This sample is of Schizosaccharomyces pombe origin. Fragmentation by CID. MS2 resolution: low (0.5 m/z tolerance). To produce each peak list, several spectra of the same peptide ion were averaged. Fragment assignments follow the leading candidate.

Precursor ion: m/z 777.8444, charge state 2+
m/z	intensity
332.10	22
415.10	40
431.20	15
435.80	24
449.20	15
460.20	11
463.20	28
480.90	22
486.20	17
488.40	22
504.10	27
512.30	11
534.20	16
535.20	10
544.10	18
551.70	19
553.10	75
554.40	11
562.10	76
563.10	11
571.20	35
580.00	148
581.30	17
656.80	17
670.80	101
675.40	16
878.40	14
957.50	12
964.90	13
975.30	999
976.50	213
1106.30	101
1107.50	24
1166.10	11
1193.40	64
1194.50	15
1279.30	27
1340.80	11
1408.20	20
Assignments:
| m/z | ion |
|---|---|
| 975.30 | y8 |
| 488.40 | y8(2+) |
| 1106.30 | y9 |
| 1193.40 | y10 |
| 670.80 | y11(2+) |
| 580.00 | b5 |
| 1279.30 | b11 |
| 1408.20 | b12 |
| 571.20 | y5-H2O |
| 562.10 | b5-H2O |
| 563.10 | b5-H2O isotope |
| 1107.50 | y9 isotope |
| 1194.50 | y10 isotope |
Assignment: VDFSMPC[+57.0215]EEAIEK [0.99]
Molecular formula: C66H103N15O24S2
Explained intensity: 70%
Cleavages seen: 6 of 12
From protein: Uncharacterized hydrolase C25B8.12c (SPAC25B8.12c, Q9UTA6)
Position in protein: 150-162